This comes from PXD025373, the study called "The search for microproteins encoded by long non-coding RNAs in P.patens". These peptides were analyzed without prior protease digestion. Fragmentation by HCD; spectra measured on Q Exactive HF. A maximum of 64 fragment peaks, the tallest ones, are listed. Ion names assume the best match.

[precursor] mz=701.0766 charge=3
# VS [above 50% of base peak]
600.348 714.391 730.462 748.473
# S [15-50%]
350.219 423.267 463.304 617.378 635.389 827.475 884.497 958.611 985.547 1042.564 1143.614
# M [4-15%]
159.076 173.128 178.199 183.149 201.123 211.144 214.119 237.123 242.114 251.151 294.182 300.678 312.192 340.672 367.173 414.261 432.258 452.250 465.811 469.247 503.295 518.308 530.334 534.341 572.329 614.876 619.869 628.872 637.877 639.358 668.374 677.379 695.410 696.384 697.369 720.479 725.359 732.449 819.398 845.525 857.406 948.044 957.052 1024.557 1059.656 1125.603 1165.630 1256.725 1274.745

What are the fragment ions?
y4 (432.258), y5 +A (503.295), y6 +P (600.348), y6++ (300.678), y7 +N (714.391), y8 +I (827.475), y9 +G (884.497), y10 +T (985.547), y11 +G (1042.564), y12 +T (1143.614), y14++ +PI (677.379), b3 +LVH (350.219), b4 +L (463.304), b5 +A (534.341), b6 +T (635.389), b7 +I (748.473), b8 +P (845.525), b8++ (423.267), b9 +I (958.611), b10 +T (1059.656), b10++ (530.334), b13 +GTG (1274.745), b13++ (637.877), b19++ (957.052), y7-H2O (696.384), y7-NH3 (697.369), y11-H2O (1024.557), y12-H2O (1125.603), y14-H2O++ (668.374), b6-H2O (617.378), b7-H2O (730.462), b8-H2O++ (414.261), b13-H2O++ (628.872), b19-H2O++ (948.044), a7 (720.479), internal TG (159.076), internal SL-CO (173.128), internal IP-CO (183.149), internal SL (201.123), internal IP (211.144), internal HL (251.151), internal TIP-H2O (294.182), internal TIP (312.192)

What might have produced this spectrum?
LVHLATIPITGTGINPARSLG, almost certain, 99%

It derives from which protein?
Uncharacterized protein (LOC112279313, A0A7I4FMU4), residues 242 to 262; the same sequence is also encoded elsewhere (other genes: 2).